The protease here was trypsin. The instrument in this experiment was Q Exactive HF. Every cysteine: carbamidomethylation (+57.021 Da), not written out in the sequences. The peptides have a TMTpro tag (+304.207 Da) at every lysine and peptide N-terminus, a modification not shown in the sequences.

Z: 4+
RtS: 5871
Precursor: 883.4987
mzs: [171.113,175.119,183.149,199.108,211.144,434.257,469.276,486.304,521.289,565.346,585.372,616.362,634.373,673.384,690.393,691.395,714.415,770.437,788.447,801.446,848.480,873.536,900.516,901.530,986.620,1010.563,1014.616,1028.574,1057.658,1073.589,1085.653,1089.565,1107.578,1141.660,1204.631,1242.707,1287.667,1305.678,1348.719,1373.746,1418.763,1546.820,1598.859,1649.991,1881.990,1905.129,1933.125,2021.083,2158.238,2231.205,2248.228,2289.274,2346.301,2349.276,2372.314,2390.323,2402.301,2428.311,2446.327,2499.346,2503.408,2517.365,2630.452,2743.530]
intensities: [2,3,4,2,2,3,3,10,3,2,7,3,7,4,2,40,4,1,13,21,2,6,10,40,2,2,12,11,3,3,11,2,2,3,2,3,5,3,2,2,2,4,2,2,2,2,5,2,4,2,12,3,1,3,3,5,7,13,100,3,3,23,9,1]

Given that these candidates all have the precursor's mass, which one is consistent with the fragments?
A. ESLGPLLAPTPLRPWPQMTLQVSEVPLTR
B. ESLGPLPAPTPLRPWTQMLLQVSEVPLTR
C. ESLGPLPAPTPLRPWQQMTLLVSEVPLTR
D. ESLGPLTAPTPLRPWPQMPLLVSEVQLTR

Answer: A, ESLGPLLAPTPLRPWPQMTLQVSEVPLTR.

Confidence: 99%
Peak labels:
| m/z | ion |
|---|---|
| 171.11 | int. LG |
| 175.12 | y1 |
| 183.15 | int. PL-CO |
| 199.11 | int. PT |
| 211.14 | int. PL |
| 434.26 | b1 |
| 469.28 | y4-NH3 |
| 486.30 | y4 |
| 521.29 | b2 |
| 565.35 | int. PTPLR |
| 585.37 | y5 |
| 616.36 | b3-H2O |
| 634.37 | b3 |
| 673.38 | b4-H2O |
| 691.40 | b4 |
| 714.42 | y6 |
| 770.44 | b5-H2O |
| 788.45 | b5 |
| 801.45 | y7 |
| 873.54 | a6 |
| 900.52 | y8 |
| 901.53 | b6 |
| 986.62 | a7 |
| 1010.56 | y9-H2O |
| 1014.62 | b7 |
| 1028.57 | y9 |
| 1057.66 | a8 |
| 1085.65 | b8 |
| 1141.66 | y10 |
| 1242.71 | y11 |
| 1373.75 | y12 |
| 1598.86 | y14 |
| 1649.99 | b13 |
| 1881.99 | y16 |
| 1905.13 | a15 |
| 1933.13 | b15 |
| 2158.24 | b17 |
| 2231.21 | y19-NH3 |
| 2248.23 | y19 |
| 2289.27 | b18 |
| 2349.28 | y20 |
| 2372.31 | b19-H2O |
| 2390.32 | b19 |
| 2428.31 | y21-H2O |
| 2446.33 | y21 |
| 2499.35 | y22-H2O |
| 2503.41 | b20 |
| 2517.37 | y22 |
| 2630.45 | y23 |
| 2743.53 | y24 |